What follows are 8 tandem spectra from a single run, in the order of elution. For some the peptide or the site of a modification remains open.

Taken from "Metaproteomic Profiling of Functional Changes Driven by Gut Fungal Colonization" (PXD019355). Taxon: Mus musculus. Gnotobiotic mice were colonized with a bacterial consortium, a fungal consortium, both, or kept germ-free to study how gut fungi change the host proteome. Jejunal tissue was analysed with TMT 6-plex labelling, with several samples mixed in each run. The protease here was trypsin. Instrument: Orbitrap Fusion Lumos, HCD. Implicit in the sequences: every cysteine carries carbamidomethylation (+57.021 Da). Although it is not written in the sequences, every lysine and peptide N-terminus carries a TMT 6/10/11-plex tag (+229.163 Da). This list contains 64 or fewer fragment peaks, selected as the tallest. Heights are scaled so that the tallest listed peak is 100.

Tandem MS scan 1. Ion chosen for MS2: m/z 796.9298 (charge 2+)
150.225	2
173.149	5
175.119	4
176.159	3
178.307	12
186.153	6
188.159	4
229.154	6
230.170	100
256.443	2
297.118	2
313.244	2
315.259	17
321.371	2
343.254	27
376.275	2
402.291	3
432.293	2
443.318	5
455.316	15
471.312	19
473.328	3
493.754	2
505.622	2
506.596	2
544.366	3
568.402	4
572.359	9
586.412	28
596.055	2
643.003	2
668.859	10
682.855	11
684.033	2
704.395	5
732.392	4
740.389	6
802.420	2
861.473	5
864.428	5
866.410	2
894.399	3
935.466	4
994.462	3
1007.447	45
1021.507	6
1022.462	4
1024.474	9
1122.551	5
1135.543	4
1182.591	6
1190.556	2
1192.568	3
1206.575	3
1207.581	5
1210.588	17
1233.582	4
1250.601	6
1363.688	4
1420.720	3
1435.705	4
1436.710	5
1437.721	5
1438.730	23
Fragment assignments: y2 at 229.15, tag ion at 230.17, a1 at 315.26, b1 at 343.25, a2 at 443.32, b2 at 471.31, a3 at 544.37, y3-H2O at 568.40, b3 at 572.36, y3 at 586.41, b7^2+ at 682.86, a4 at 704.40, b4 at 732.39, y5 at 861.47, b6 at 1007.45, y6 at 1021.51, y7 at 1122.55, y8-NH3 at 1233.58, y8 at 1250.60
Putative peptide: LQTCCDKPL
P(correct): 99%
Elemental formula: C62[13C]8H119N15[15N]2O20S2
Calculated monoisotopic mass: 1591.8468 Da
Mass error: -1.1 ppm
Cleavage: one end was not made by the enzyme
Order not shown by the fragments: C5-D6, P8-L9

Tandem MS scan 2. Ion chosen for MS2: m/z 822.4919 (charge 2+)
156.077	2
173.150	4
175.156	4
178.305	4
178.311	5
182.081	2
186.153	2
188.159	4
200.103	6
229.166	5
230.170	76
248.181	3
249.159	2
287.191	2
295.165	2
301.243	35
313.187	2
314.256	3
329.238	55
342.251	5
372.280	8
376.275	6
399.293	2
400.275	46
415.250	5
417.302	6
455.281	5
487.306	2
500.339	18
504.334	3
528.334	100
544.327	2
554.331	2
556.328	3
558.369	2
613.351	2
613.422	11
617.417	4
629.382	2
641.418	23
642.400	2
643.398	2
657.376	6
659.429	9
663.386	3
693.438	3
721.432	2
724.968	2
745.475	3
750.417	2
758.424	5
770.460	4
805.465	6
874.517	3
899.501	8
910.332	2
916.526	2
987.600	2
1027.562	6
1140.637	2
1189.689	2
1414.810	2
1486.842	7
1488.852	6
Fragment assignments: tag ion at 230.17, y1 at 376.28, b2 at 455.28, y2-NH3 at 487.31, y2 at 504.33, a3 at 528.33, b3 at 556.33, y3 at 617.42, a4 at 629.38, b4 at 657.38, y4 at 745.48, b5 at 770.46, y5 at 874.52, b6 at 899.50, y6 at 987.60, b7 at 1027.56, b8 at 1140.64, y8 at 1189.69
Putative peptide: PQTTLEQLQK
P(correct): 95%
Elemental formula: C67[13C]8H128N16[15N]2O22
Calculated monoisotopic mass: 1642.9660 Da
Mass error: +2.0 ppm
Order not shown by the fragments: P1-Q2

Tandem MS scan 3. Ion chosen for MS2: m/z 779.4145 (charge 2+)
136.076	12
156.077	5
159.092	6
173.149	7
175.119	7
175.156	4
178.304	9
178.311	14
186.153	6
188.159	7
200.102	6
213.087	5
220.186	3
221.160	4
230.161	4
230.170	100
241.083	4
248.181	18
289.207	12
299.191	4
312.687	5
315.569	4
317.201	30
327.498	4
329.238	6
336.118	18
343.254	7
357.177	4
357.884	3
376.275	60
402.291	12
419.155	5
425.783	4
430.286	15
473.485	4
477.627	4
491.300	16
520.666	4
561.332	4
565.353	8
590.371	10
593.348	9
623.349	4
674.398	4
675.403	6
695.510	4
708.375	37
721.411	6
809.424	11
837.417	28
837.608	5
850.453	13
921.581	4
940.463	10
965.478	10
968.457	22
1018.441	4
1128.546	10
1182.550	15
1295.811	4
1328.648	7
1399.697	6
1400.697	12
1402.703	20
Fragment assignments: imm. Y at 136.08, tag ion at 230.17, a1 at 289.21, b1 at 317.20, y1 at 376.28, a2 at 402.29, b2 at 430.29, y2 at 491.30, a3 at 565.35, y3 at 590.37, b3 at 593.35, b4 at 708.38, y4 at 721.41, a5 at 809.42, b5 at 837.42, y5 at 850.45, a6 at 940.46, y6 at 965.48, b6 at 968.46, y7 at 1128.55, b8 at 1182.55
Putative peptide: SLYDEMVDK
P(correct): 99%
Elemental formula: C63[13C]8H114N12[15N]2O22S
Calculated monoisotopic mass: 1556.8162 Da
Mass error: -1.1 ppm
Cleavage: one end was not made by the enzyme
Order not shown by the fragments: none

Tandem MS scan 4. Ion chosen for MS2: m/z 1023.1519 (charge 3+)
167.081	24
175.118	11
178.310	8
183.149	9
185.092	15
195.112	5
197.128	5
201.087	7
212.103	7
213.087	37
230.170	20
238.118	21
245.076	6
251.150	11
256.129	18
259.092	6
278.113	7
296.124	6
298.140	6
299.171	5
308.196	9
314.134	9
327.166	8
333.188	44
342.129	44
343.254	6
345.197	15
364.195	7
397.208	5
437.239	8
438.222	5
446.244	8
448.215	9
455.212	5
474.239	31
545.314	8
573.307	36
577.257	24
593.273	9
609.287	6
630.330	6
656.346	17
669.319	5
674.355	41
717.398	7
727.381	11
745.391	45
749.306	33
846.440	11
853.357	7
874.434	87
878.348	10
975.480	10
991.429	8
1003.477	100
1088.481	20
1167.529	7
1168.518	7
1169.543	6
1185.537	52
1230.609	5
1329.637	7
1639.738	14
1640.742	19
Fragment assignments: internal PS-H2O at 167.08, y1 at 175.12, internal PS at 185.09, internal PP at 195.11, internal VP at 197.13, internal AE at 201.09, internal PD at 213.09, tag ion at 230.17, internal PSA-H2O at 238.12, internal DE at 245.08, internal PSA at 256.13, internal EE at 259.09, internal EPS-H2O at 296.12, internal IPP at 308.20, internal EPS at 314.13, internal PSAA at 327.17, y3 at 333.19, internal PDE at 342.13, b1 at 345.20, internal PLEG at 397.21, internal EIPP at 437.24, a2 at 446.24, y4 at 448.22, internal PDEI at 455.21, b2 at 474.24, a3 at 545.31, b3 at 573.31, y5 at 577.26, y11^2+ at 593.27, internal PPLEGD at 609.29, b4-H2O at 656.35, b4 at 674.36, a5 at 717.40, b5-H2O at 727.38, b5 at 745.39, y7 at 749.31, a6 at 846.44, b6 at 874.43, y8 at 878.35, a7 at 975.48, y9 at 991.43, b7 at 1003.48, y10 at 1088.48, y11-H2O at 1167.53, y11-NH3 at 1168.52, b9-H2O at 1169.54, y11 at 1185.54, b11 at 1329.64, y15 at 1639.74, y15 M+1 at 1640.74
Putative peptide: DEVTAEEPSAAVPDEIPPLEGDEDASR
P(correct): 99%
Elemental formula: C126[13C]4H204N31[15N]O53
Calculated monoisotopic mass: 3066.4356 Da
Mass error: -0.6 ppm
Cleavage: one end was not made by the enzyme
Order not shown by the fragments: P8-A11, P13-I16, G21-D22, A25-S26

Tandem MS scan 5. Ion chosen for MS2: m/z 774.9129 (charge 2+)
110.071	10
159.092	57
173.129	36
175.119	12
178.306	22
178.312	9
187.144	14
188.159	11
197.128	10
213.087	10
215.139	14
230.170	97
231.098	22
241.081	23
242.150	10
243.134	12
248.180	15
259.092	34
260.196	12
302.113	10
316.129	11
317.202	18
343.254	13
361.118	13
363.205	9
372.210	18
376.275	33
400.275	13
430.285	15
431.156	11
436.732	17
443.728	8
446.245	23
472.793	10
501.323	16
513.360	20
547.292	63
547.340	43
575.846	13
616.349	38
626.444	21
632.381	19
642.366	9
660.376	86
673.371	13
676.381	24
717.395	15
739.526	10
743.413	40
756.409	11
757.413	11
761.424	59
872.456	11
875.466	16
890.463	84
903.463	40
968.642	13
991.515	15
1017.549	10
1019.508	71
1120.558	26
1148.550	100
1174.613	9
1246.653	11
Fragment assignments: tag ion at 230.17, b1 at 317.20, b2 at 446.25, b3 at 547.29, a4 at 632.38, b4-H2O at 642.37, b4 at 660.38, b5-H2O at 743.41, b5 at 761.42, b6-H2O at 872.46, b6 at 890.46, a7 at 991.52, b7 at 1019.51, a8 at 1120.56, b8 at 1148.55
Putative peptide: SETITEEELVGL
P(correct): 99%
Elemental formula: C64[13C]4H114N13[15N]O26
Calculated monoisotopic mass: 1547.8133 Da
Mass error: -1.3 ppm
Cleavage: one end was not made by the enzyme
Order not shown by the fragments: L9-L12

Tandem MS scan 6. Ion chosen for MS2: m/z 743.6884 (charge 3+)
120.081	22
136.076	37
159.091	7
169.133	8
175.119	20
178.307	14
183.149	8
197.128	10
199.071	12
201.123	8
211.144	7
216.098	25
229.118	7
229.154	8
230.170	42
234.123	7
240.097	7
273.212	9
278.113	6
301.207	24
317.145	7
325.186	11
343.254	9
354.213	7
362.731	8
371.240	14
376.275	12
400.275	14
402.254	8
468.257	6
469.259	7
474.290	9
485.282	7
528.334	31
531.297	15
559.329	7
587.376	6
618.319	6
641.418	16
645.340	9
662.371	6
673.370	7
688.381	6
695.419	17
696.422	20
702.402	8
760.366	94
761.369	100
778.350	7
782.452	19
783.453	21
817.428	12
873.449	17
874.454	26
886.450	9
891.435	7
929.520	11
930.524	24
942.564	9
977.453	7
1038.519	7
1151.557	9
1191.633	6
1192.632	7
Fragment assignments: imm. F at 120.08, y1 at 175.12, tag ion at 230.17, b2 at 474.29, b3 at 587.38, y6 at 618.32, b4 at 702.40, y7 at 778.35, b5 at 817.43, y8 at 891.44, b6 at 977.45
Putative peptide: PFLDDCVFDLCVTGGER
P(correct): 90%
Elemental formula: C94[13C]4H150N23[15N]O31S2
Calculated monoisotopic mass: 2228.0445 Da
Mass error: -0.5 ppm
Order not shown by the fragments: P1-F2, V7-D9, V12-E16

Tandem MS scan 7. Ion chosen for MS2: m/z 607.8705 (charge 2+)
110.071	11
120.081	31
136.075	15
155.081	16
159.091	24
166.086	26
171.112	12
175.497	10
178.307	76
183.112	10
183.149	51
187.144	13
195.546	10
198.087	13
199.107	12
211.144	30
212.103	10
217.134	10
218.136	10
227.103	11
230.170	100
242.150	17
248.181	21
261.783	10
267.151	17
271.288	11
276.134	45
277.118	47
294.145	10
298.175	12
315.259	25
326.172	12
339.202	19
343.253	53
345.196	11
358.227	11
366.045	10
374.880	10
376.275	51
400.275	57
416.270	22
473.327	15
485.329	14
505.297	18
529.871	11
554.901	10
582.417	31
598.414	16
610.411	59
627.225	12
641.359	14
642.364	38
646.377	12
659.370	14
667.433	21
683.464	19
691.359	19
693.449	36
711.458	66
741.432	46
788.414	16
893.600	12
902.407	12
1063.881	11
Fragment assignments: imm. F at 120.08, y1 at 166.09, tag ion at 230.17, y2-H2O at 276.13, y2-NH3 at 277.12, y2 at 294.15, a1 at 315.26, internal PLQ at 339.20, b1 at 343.25, b2 at 400.28, a4 at 582.42, b4 at 610.41, a5 at 683.46, b5-H2O at 693.45, b5 at 711.46
Putative peptide: IGPITPLQF
P(correct): 99%
Elemental formula: C56[13C]4H96N11[15N]O14
Calculated monoisotopic mass: 1213.7273 Da
Mass error: -0.7 ppm
Cleavage: one end was not made by the enzyme
Order not shown by the fragments: P3-I4, P6-L7

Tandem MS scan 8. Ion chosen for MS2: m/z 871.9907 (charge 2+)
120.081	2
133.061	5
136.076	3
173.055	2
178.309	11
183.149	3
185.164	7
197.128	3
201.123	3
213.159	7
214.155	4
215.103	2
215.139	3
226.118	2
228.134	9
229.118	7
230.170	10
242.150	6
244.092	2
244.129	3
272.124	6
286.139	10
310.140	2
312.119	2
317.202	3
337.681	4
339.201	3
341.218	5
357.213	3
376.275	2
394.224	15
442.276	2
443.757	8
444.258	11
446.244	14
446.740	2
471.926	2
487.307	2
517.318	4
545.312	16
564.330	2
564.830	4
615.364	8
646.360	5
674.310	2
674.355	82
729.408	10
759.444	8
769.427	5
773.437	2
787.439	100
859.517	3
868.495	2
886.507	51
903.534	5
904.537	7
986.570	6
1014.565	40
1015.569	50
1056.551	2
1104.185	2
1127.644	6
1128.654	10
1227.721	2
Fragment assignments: y1 at 133.06, internal DG at 173.06, internal LV-CO at 185.16, internal EV-CO at 201.12, internal LV at 213.16, internal QL-CO at 214.16, y2-NH3 at 215.10, internal VQ at 228.13, internal EV at 229.12, tag ion at 230.17, internal QL at 242.15, y3-NH3 at 272.12, internal IDG at 286.14, b1 at 317.20, internal LVQ at 341.22, b2 at 446.24, a3 at 517.32, b3 at 545.31, a4 at 646.36, b4 at 674.36, y7 at 729.41, a5 at 759.44, b5-H2O at 769.43, b5 at 787.44, b6-H2O at 868.50, b6 at 886.51, a7 at 986.57, b7 at 1014.57, b7 M+1 at 1015.57, b8 at 1127.64
Putative peptide: SEVELVQLVIDGVN
P(correct): 50%
Also possible: SEVELVQIVIDGVN, probability 50%